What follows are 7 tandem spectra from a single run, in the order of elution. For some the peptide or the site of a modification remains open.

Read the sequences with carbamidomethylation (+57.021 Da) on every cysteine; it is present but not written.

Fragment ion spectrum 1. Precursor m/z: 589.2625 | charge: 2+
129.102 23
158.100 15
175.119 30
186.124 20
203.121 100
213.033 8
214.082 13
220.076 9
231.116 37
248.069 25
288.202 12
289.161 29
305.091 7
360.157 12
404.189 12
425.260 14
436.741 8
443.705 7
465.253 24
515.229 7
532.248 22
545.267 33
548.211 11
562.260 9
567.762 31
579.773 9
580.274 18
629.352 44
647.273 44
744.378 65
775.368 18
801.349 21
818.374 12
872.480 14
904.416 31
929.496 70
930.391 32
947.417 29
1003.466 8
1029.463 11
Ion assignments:
175.119 → y(1)
289.161 → y(3)
404.189 → y(4)
532.248 → y(5)
647.273 → y(6)
818.374 → y(7)
947.417 → y(8)
231.116 → b(2)
360.157 → b(3)
801.349 → y(7)-NH3
930.391 → y(8)-NH3
1029.463 → y(9)-NH3
203.121 → a(2)
Best hit: MVEK(carb)DQDGGR (prob. 90%)
Monoisotopic mass: 1176.5193 Da; Cleavages seen: 7 of 9; Protein's organism: Mus musculus

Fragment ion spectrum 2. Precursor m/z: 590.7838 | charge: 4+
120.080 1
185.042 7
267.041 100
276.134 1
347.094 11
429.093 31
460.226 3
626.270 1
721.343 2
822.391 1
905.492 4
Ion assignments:
626.270 → y(5)
822.391 → y(7)
460.226 → y(8)++
721.343 → b(12)++
Best hit: (carb)-RPMGQMRPDNSKPPVYGACR (prob. 20%); else RPMGQMRPDNSK(carb)PPVYGACR (prob. 5%)
The doubt is over which residue is modified.

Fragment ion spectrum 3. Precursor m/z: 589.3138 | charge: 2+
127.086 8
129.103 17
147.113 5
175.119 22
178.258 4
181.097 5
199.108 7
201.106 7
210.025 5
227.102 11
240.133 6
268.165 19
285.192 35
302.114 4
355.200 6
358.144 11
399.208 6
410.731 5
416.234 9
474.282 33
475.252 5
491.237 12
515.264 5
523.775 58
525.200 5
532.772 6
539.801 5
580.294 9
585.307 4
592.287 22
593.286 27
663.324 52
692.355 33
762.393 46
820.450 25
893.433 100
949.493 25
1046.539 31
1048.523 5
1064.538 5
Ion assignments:
175.119 → y(1)
491.237 → y(4)
592.287 → y(5)
663.324 → y(6)
762.393 → y(7)
893.433 → y(8)
1064.538 → y(9)
532.772 → y(9)++
285.192 → b(2)
416.234 → b(3)
268.165 → b(2)-NH3
399.208 → b(3)-NH3
Best hit: IK(carb)MVATGVCR (prob. 85%)
Monoisotopic mass: 1176.6107 Da; Cleavages seen: 7 of 9; Protein's organism: Mus musculus

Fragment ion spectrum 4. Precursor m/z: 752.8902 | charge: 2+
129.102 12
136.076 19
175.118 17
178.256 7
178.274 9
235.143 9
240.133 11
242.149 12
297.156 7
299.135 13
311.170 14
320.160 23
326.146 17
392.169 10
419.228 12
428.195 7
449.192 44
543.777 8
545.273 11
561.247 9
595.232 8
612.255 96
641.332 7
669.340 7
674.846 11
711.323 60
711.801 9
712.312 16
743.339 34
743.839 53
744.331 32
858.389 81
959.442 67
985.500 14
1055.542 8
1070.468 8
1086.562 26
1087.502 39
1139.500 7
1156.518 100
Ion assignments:
641.332 → y(6)
985.500 → y(10)
1086.562 → y(11)
543.777 → y(11)++
674.846 → y(13)++
320.160 → b(2)
419.228 → b(3)
129.102 → a(1)
136.076 → immonium Y
Best hit: (carb)-IYVTGSLSHSAQAK (prob. 35%)

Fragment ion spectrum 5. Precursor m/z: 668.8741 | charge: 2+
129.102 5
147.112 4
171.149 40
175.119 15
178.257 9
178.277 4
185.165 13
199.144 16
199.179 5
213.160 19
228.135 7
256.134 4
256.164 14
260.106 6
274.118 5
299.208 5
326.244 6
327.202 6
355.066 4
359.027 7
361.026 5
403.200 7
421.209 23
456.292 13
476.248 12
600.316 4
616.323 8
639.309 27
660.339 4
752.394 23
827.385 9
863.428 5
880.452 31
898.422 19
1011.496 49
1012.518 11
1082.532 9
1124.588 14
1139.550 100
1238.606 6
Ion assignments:
175.119 → y(1)
456.292 → y(4)
616.323 → y(5)
827.385 → y(7)
898.422 → y(8)
1011.496 → y(9)
1124.588 → y(10)
213.160 → b(2)
326.244 → b(3)
185.165 → a(2)
Best hit: LVILAN(-nh3)NCPALR (prob. 35%); else LVILANN(-nh3)CPALR (prob. 35%)
The doubt is over which residue is modified.

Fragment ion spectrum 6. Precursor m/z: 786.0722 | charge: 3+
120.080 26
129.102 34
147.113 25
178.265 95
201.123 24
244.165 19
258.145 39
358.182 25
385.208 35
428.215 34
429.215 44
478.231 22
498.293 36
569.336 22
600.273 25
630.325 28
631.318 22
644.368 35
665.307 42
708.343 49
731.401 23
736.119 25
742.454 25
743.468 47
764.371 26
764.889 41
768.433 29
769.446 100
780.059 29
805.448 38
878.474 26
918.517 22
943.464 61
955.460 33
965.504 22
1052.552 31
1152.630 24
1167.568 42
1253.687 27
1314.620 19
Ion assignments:
147.113 → y(1)
805.448 → y(7)
918.517 → y(8)
1152.630 → y(10)
1253.687 → y(11)
878.474 → y(15)++
600.273 → b(5)
955.460 → b(8)
478.231 → b(8)++
129.102 → y(1)-H2O
258.145 → y(2)-NH3
780.059 → p-NH3+++
428.215 → int(ADIQ)
120.080 → immonium F
Best hit: QREADIQNFTSFISKDSIQK isolated at M+1 (prob. 90%)
Monoisotopic mass: 2354.1866 Da; Cleavages seen: 7 of 19; Protein's organism: Mus musculus

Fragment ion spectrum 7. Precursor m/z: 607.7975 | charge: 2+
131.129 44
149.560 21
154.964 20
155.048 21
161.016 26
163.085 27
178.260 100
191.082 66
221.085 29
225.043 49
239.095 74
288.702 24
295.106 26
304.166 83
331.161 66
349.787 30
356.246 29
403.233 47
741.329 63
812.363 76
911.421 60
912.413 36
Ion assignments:
741.329 → y(6)
812.363 → y(7)
911.421 → y(8)
191.082 → b(1)
304.166 → b(2)
403.233 → b(3)
163.085 → a(1)
Best hit: (carb)-FIVAYGENMK (prob. 40%)

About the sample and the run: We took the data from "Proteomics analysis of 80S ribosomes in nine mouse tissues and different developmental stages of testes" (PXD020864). Material from Mus musculus was analysed. Conditions of this sample: material: liver; time: adult; extract: 80S ribosome (monosome) proteins. Digestion was done with trypsin. Fragmentation by HCD; spectra measured on Orbitrap Fusion Lumos.